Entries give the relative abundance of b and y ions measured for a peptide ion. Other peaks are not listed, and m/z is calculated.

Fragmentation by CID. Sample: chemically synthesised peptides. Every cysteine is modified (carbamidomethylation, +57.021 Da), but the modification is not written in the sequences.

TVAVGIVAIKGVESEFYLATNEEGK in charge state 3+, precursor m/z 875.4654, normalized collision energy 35
272.160 6 b3
333.177 6 y3
339.159 1 y6^2+
371.229 5 b4
374.677 2 y7^2+
428.250 3 b5
431.219 1 y8^2+
462.219 10 y4
505.324 4 b11^2+
512.751 4 y9^2+
541.334 10 b6
554.858 3 b12^2+
576.262 48 y5
586.285 6 y10^2+
619.379 12 b13^2+
640.403 10 b7
650.806 6 y11^2+
662.895 9 b14^2+
677.310 98 y6
694.322 13 y12^2+
711.440 11 b8
727.417 24 b15^2+
748.347 100 y7
758.844 7 y13^2+
800.951 56 b16^2+
808.378 14 y14^2+
824.524 29 b9
836.889 4 y15^2+
861.431 64 y8
882.483 27 b17^2+
900.936 5 y16^2+
939.025 72 b18^2+
952.619 17 b10
957.478 16 y17^2+
974.543 37 b19^2+
992.997 14 y18^2+
1009.640 5 b11
1024.495 59 y9
1042.531 27 y19^2+
1082.088 10 b21^2+
1099.073 11 y20^2+
1108.709 17 b12
1127.584 33 y21^2+
1146.610 30 b22^2+
1171.563 24 y10
1177.118 9 y22^2+
1211.131 35 b23^2+
1212.636 50 y23^2+
1237.751 18 b13
1239.642 14 b24^2+
1262.171 1 y24^2+
1300.606 4 y11
1324.783 3 b14
1387.638 3 y12
1453.826 10 b15
1516.680 1 y13
1600.895 5 b16
1763.958 4 b17
1877.042 3 b18

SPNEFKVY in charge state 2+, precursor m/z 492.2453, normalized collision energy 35
182.081 54 y1
185.092 14 b2
278.660 2 y4^2+
281.150 29 y2
299.135 6 b3
352.174 3 b6^2+
400.203 34 y6^2+
401.708 24 b7^2+
409.245 18 y3
428.178 34 b4
448.729 86 y7^2+
556.313 60 y4
575.246 17 b5
685.356 22 y5
703.341 41 b6
799.398 40 y6
802.409 100 b7

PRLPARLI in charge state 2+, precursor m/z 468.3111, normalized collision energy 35
232.653 2 b4^2+
236.666 21 y4^2+
245.186 8 y2
254.161 49 b2
268.171 5 b5^2+
285.192 4 y5^2+
341.734 2 y6^2+
346.222 100 b6^2+
367.245 12 b3
401.287 6 y3
402.764 46 b7^2+
419.785 20 y7^2+
472.324 2 y4
535.335 13 b5
569.377 68 y5
682.461 84 y6
691.436 2 b6
804.520 14 b7
838.562 6 y7

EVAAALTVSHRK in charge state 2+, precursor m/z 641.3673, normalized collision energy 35
229.118 3 b2
300.155 8 b3
303.214 5 y2
364.214 5 y6^2+
371.193 8 b4
420.756 2 y7^2+
440.273 15 y3
442.230 11 b5
456.275 17 y8^2+
490.264 5 b10^2+
491.793 29 y9^2+
527.305 89 y4
555.314 12 b6
568.315 49 b11^2+
576.846 26 y11^2+
626.373 100 y5
656.361 5 b7
727.421 62 y6
755.430 8 b8
840.505 38 y7
842.462 6 b9
911.542 22 y8
982.579 15 y9
1053.616 11 y10
1135.622 8 b11

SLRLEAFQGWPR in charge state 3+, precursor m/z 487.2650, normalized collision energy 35
175.119 2 y1
201.123 2 b2
229.629 2 y3^2+
258.140 2 y4^2+
272.172 21 y2
322.169 21 y5^2+
335.698 3 b6^2+
395.703 33 y6^2+
409.232 28 b7^2+
431.222 3 y7^2+
458.251 18 y3
470.309 2 b4
473.261 69 b8^2+
501.772 10 b9^2+
515.273 100 y4
594.812 20 b10^2+
599.351 9 b5
630.336 5 y10^2+
643.331 30 y5
670.388 18 b6
686.878 2 y11^2+
790.399 1 y6
817.457 17 b7
945.515 2 b8
1002.537 2 b9

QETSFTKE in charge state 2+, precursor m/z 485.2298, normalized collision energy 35
148.060 26 y1
258.108 20 b2
262.639 1 y4^2+
276.155 41 y2
306.155 2 y5^2+
356.679 30 y6^2+
359.156 11 b3
377.203 100 y3
411.703 28 b7^2+
421.201 5 y7^2+
446.188 6 b4
524.271 80 y4
593.257 10 b5
611.304 51 y5
694.304 14 b6
712.351 63 y6
822.399 19 b7
841.394 3 y7

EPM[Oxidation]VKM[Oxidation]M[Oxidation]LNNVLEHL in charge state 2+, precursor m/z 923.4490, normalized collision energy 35
269.161 5 y2
398.203 8 y3
511.287 16 y4
610.356 5 y5
687.349 5 y11^2+
724.399 8 y6
736.884 5 y12^2+
810.401 26 y13^2+
838.442 13 y7
857.902 39 b14^2+
858.928 100 y14^2+
895.372 5 b7
951.526 5 y8
1098.561 5 y9
1236.542 3 b10
1245.597 18 y10
1335.611 5 b11
1373.692 8 y11
1448.695 5 b12
1577.737 8 b13

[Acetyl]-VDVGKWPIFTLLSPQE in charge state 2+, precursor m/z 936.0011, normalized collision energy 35
276.119 3 y2
356.182 10 b3
373.172 65 y3
413.203 10 b4
460.204 70 y4
469.261 5 b8^2+
541.298 14 b5
542.795 4 b9^2+
573.288 18 y5
593.319 2 b10^2+
649.861 4 b11^2+
686.372 23 y6
706.403 5 b12^2+
727.377 31 b6
729.903 4 y12^2+
749.919 10 b13^2+
758.414 13 y13^2+
787.420 38 y7
798.445 3 b14^2+
807.948 22 y14^2+
824.430 4 b7
862.475 17 b15^2+
865.462 43 y15^2+
1047.572 3 y9
1084.583 22 b9
1144.625 38 y10
1185.630 17 b10
1298.714 17 b11
1330.704 24 y11
1411.798 100 b12
1498.830 69 b13
1515.821 4 y13

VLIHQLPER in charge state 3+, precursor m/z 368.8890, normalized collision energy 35
201.111 1 y3^2+
213.160 10 b2
352.726 5 b6^2+
390.212 3 y6^2+
401.214 9 y3
446.754 100 y7^2+
503.296 14 y8^2+
514.298 1 y4
642.357 2 y5

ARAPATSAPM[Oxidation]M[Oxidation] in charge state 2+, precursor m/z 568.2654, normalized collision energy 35
166.053 1 y1
228.146 2 b2
299.183 4 b3
313.089 2 y2
410.141 100 y3
467.272 7 b5
481.179 11 y4
485.742 3 b10^2+
655.352 9 b7
669.258 4 y6
726.389 91 b8
823.442 1 b9
837.348 4 y8
908.385 4 y9
970.477 8 b10

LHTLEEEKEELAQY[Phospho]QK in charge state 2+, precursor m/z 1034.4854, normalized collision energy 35
352.198 17 b3
465.282 7 b4
518.201 48 y3
594.325 14 b5
619.799 3 b10^2+
646.260 25 y4
673.305 3 y10^2+
717.297 90 y5
723.367 33 b6
775.888 9 b13^2+
802.348 2 y12^2+
830.381 56 y6
852.410 53 b7
858.890 9 y13^2+
897.403 19 b14^2+
909.414 92 y14^2+
959.423 39 y7
961.433 80 b15^2+
977.943 42 y15^2+
980.505 54 b8
1088.466 29 y8
1109.547 23 b9
1216.561 40 y9
1238.590 50 b10
1345.604 22 y10
1351.674 100 b11
1422.711 76 b12
1474.646 24 y11
1550.770 74 b13
1603.689 21 y12
1716.773 23 y13
1793.799 19 b14
1817.820 18 y14

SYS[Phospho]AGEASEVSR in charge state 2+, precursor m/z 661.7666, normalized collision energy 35
251.103 23 b2
262.151 21 y2
361.219 22 y3
389.190 2 y7^2+
417.701 1 y8^2+
418.101 12 b3
489.138 6 b4
490.262 26 y4
536.719 9 y10^2+
546.160 5 b5
577.294 100 y5
618.251 9 y11^2+
648.331 96 y6
675.202 4 b6
746.239 3 b7
777.374 22 y7
833.271 3 b8
834.395 64 y8
905.432 22 y9
962.314 2 b9
1061.382 5 b10
1072.431 39 y10
1148.414 2 b11

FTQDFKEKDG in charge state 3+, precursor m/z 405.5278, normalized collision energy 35
249.123 8 b2
288.653 2 y5^2+
362.187 100 y6^2+
384.190 2 b6^2+
419.701 2 y7^2+
448.204 4 y4
483.730 35 y8^2+
492.209 27 b4
534.254 56 y9^2+

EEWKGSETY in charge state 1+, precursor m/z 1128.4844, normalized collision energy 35
412.171 1 y3
445.172 6 b3
556.225 2 y5
573.267 6 b4
630.288 6 b5
684.320 42 y6
717.320 14 b6
846.363 39 b7
870.399 100 y7
947.411 30 b8
999.442 8 y8